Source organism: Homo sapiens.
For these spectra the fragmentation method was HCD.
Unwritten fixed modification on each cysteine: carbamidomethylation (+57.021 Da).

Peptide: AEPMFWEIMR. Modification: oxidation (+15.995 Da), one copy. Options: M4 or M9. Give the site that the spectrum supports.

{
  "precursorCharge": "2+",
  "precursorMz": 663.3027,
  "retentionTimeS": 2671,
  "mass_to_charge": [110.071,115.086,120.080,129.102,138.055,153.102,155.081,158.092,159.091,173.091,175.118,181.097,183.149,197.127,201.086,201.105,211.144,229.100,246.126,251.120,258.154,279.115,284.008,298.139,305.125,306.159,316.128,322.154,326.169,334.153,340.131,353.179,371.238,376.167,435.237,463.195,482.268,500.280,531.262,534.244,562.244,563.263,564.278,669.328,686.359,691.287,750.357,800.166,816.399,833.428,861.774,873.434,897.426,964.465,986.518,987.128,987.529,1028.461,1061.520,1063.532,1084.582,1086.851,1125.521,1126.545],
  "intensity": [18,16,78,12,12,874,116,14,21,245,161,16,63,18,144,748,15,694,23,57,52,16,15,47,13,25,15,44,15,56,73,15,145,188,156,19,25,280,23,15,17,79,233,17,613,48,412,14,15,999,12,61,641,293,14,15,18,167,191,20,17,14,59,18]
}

The modification is placed on M9, which gives AEPMFWEIM[+15.9949]R. A fit to y4 at 564.278, y5 at 750.357 and y6 at 897.426 is obtained with M9 and not with M4.

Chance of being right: 0.99
Assignments: imm F 120.080 | y1-NH3 158.092 | imm W 159.091 | a2 173.091 | y1 175.118 | b2 201.086 | y2-CH4SO 258.154 | b3 298.139 | y2-NH3 305.125 | y2 322.154 | y3-CH4SO 371.238 | PMF internal 376.167 | y3 435.237 | FWE internal 463.195 | y4-CH4SO 500.280 | y8-CH4SO(2+) 531.262 | PMFW internal 562.244 | y8(2+) 563.263 | y4 564.278 | y5-CH4SO 686.359 | PMFWE internal 691.287 | y5 750.357 | y6-CH4SO 833.428 | y6 897.426 | y7-CH4SO 964.465 | y7 1028.461 | y8-CH4SO 1061.520 | y8 1125.521